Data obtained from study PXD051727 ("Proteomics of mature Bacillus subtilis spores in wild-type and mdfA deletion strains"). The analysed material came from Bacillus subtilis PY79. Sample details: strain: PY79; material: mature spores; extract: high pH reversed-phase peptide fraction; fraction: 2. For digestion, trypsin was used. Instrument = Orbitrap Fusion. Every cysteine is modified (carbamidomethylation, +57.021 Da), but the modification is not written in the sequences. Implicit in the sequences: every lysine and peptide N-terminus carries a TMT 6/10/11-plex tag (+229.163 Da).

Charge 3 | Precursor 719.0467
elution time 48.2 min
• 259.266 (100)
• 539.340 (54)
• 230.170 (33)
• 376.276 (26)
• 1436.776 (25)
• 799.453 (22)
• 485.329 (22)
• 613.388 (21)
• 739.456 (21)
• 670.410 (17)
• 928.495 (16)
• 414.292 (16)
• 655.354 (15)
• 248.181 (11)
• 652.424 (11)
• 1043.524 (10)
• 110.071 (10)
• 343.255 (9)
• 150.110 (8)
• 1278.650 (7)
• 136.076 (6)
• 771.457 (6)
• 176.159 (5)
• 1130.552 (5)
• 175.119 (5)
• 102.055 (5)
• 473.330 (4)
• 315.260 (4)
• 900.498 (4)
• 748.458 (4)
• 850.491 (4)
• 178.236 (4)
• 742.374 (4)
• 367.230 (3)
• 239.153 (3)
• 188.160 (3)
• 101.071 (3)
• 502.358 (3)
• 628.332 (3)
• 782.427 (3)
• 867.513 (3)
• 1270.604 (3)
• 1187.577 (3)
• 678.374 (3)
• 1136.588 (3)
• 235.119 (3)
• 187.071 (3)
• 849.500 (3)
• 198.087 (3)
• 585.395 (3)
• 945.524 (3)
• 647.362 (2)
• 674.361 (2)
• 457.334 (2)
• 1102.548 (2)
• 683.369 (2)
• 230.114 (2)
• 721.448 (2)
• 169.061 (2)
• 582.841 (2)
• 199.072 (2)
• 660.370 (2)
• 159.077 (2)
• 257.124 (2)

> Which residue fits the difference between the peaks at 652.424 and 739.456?
Subtraction gives 87.032, which matches the residue mass of serine (S) (87.032).

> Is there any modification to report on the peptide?
Yes, deamidation on N8.

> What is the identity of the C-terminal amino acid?
K, lysine.

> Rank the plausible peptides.
LAAQGEEN[Deamidated]SGTQSIYK
Reliability: near certain, 99%

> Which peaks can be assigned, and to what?
y2: 539.34
whole tag: 230.17
y1: 376.28
b6: 799.45
b3: 485.33
b4: 613.39
y4: 739.46
b5: 670.41
b7: 928.50
b2: 414.29
y3: 652.42
b8: 1043.52
b1: 343.26
imm. Y: 136.08
a6: 771.46
b9: 1130.55
imm. E: 102.06
a1: 315.26
a7: 900.50
y5-NH3: 850.49
imm. Q: 101.07
b6-NH3: 782.43
y5: 867.51
b11-H2O: 1270.60
b10: 1187.58
internal GE: 187.07
y5-H2O: 849.50
a4: 585.40
a3: 457.33
internal TQ: 230.11
y4-H2O: 721.45
internal GE-H2O: 169.06
internal GT: 159.08
internal AQG: 257.12

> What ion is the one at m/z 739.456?
The ion at m/z 739.456 is y4, corresponding to the last 4 residues (SIYK), charge 1+.